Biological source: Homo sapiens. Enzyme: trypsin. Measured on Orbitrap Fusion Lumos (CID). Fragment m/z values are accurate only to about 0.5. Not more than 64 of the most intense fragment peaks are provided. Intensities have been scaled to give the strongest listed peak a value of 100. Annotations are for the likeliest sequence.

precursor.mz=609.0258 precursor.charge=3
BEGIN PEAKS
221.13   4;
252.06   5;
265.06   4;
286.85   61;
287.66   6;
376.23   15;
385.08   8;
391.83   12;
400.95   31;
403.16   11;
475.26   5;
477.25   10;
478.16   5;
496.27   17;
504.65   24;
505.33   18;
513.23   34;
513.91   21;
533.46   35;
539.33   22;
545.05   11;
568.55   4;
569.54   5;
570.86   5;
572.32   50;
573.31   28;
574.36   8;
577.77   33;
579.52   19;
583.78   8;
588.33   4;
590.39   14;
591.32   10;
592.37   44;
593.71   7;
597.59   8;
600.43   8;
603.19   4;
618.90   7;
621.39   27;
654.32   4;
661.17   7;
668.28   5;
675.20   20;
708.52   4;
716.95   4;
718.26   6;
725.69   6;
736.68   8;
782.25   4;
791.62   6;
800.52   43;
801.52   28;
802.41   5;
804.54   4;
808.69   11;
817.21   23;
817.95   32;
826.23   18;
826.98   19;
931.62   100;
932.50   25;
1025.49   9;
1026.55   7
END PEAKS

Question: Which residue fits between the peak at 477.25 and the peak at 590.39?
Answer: A residue mass of 113.08, that of leucine or isoleucine (L/I), matches the observed gap of 113.14.

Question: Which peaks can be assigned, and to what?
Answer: y1 = 376.23; y2 = 477.25; y3 = 590.39; y5 = 800.52; y5²⁺ = 400.95; y6²⁺ = 579.52; y7²⁺ = 661.17; y8²⁺ = 718.26; y9²⁺ = 791.62; b4 = 505.33; b5 = 668.28; b6 = 1025.49; b6²⁺ = 513.23; b9²⁺ = 675.20; y5-H2O²⁺ = 391.83; precursor-H2O³⁺ = 603.19; y5+i = 801.52; b6+i = 1026.55

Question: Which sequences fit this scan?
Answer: DQFNYK(tmt)PILTK(tmt)
Certainty: almost certain
Also possible: none in contention